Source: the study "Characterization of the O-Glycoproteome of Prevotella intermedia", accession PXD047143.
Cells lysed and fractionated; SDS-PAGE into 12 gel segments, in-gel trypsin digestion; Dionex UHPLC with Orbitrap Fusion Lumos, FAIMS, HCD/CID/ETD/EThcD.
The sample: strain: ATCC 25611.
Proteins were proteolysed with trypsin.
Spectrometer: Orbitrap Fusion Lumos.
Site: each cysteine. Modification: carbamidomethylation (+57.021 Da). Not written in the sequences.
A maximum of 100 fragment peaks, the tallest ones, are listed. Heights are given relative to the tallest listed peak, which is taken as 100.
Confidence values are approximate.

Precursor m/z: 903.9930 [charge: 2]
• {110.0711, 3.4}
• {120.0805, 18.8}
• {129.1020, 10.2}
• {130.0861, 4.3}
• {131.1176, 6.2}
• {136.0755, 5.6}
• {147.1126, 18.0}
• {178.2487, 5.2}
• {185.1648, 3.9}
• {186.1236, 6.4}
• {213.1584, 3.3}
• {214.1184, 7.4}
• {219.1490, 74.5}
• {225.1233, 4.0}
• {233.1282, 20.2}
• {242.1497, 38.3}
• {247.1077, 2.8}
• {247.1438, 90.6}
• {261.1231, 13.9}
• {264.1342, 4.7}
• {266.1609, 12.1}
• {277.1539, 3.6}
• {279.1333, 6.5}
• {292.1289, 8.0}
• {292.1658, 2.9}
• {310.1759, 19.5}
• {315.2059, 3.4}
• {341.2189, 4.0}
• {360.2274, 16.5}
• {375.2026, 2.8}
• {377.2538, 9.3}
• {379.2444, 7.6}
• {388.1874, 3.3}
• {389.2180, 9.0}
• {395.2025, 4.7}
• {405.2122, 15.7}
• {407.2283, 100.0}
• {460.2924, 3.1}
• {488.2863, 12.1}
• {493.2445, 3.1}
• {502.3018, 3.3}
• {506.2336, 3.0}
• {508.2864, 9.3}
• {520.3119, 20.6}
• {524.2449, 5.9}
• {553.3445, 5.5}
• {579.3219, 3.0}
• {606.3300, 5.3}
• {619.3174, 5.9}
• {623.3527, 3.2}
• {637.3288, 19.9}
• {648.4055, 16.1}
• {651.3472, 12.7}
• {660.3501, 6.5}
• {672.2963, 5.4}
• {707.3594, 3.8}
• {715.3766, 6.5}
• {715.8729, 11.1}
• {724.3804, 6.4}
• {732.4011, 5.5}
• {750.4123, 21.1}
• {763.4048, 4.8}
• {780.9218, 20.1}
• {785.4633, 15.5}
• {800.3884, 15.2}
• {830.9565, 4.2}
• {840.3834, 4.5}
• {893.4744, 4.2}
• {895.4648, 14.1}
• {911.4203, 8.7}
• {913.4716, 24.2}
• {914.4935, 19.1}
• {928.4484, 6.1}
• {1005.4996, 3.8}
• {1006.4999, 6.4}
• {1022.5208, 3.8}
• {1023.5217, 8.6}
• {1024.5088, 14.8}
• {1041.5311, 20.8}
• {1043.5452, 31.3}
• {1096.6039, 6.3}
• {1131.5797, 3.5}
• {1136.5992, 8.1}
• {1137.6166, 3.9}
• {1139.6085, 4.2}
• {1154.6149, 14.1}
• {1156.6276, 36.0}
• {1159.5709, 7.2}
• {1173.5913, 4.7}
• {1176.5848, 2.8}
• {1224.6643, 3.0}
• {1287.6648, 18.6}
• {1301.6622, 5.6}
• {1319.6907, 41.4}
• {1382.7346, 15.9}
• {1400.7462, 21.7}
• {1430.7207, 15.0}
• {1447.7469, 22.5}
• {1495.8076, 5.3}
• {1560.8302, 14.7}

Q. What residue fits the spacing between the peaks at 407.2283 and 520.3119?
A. The two peaks differ by 113.0836; this matches leucine or isoleucine (L/I), residue mass 113.0841.

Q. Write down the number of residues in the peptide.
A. Peptide length = 14 residues.

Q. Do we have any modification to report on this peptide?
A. No reportable modification.

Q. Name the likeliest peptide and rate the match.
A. FVIQYLEEHKLPYK (confidence 99%)

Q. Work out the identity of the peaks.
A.
* 147.1126 = y1 +K
* 310.1759 = y2 +Y
* 407.2283 = y3 +P
* 520.3119 = y4 +L
* 648.4055 = y5 +K
* 785.4633 = y6 +H
* 914.4935 = y7 +E
* 1043.5452 = y8 +E
* 1156.6276 = y9 +L
* 1319.6907 = y10 +Y
* 660.3501 = y10^2+
* 1447.7469 = y11 +Q
* 724.3804 = y11^2+
* 1560.8302 = y12 +I
* 780.9218 = y12^2+
* 247.1438 = b2 +FV
* 360.2274 = b3 +I
* 488.2863 = b4 +Q
* 651.3472 = b5 +Y
* 893.4744 = b7 +LE
* 1022.5208 = b8 +E
* 1159.5709 = b9 +H
* 1287.6648 = b10 +K
* 1400.7462 = b11 +L
* 129.1020 = y1-H2O
* 130.0861 = y1-NH3
* 292.1658 = y2-H2O
* 389.2180 = y3-H2O
* 502.3018 = y4-H2O
* 1139.6085 = y9-NH3
* 1430.7207 = y11-NH3
* 715.3766 = y11-H2O^2+
* 715.8729 = y11-NH3^2+
* 1005.4996 = b8-NH3
* 1382.7346 = b11-H2O
* 219.1490 = a2
* 460.2924 = a4
* 623.3527 = a5
* 1131.5797 = a9
* 895.4648 = precursor-NH3^2+
* 185.1648 = internal VI-CO
* 213.1584 = internal VI
* 233.1282 = internal PY-CO
* 242.1497 = internal IQ
* 261.1231 = internal PY
* 264.1342 = internal QY-CO
* 266.1609 = internal HK
* 277.1539 = internal YL
* 292.1289 = internal QY
* 341.2189 = internal VIQ
* 379.2444 = internal HKL
* 395.2025 = internal EHK
* 405.2122 = internal IQY
* 508.2864 = internal EHKL
* 524.2449 = internal EEHK
* 110.0711 = immonium H
* 120.0805 = immonium F
* 136.0755 = immonium Y

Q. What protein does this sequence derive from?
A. Putative ribose-5-phosphate isomerase B (CLI71_11960, A0A0H5B761), residues 20 to 33 (not unique: other genes encoding it, 1).

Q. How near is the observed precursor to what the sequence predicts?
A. The computed m/z is 903.9931; the error is therefore -0.1 ppm.

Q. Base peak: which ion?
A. The m/z 407.2283 peak is y3, meaning the last 3 residues (PYK), charge 1+.

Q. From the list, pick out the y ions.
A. y1, y2, y3, y4, y5, y6, y7, y8, y9, y10, y11 and y12.